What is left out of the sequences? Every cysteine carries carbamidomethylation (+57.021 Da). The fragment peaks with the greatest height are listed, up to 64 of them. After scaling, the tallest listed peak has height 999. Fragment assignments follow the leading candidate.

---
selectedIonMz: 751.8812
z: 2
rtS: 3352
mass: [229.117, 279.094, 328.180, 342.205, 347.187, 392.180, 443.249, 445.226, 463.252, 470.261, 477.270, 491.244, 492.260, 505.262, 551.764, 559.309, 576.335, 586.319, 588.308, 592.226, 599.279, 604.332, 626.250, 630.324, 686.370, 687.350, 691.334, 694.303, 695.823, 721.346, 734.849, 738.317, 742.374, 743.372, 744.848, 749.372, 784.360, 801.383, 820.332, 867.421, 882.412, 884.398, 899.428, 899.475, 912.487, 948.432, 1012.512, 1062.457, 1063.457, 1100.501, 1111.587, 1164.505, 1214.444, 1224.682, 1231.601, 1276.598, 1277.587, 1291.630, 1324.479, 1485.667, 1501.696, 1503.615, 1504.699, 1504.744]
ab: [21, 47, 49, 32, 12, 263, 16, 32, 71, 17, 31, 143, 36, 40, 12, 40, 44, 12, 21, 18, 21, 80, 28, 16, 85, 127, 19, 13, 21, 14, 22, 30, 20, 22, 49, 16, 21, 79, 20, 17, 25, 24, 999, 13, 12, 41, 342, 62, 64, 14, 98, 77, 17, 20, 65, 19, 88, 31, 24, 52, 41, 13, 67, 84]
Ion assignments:
y5: 630.324
y6 +G: 687.350
y8 +PD: 899.428
y9 +L: 1012.512
y10 +V: 1111.587
y11 +L: 1224.682
b2 +YD: 279.094
b3 +L: 392.180
b4 +V: 491.244
b5 +L: 604.332
y7-H2O: 784.360
y8-NH3: 882.412
b5-H2O: 586.319
a4: 463.252
a5: 576.335
p-NH3++: 743.372
internal-DL: 229.117
internal-PDGNNQ: 626.250
Peptide: YDLVLPDGNNQVR
Certainty: 99%
Runners-up: n/a
Modified residues: none | Precursor mass error: -3.1 ppm

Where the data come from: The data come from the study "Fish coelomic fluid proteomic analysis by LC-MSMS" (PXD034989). Protein cleavage by trypsin. Instrument: timsTOF Pro.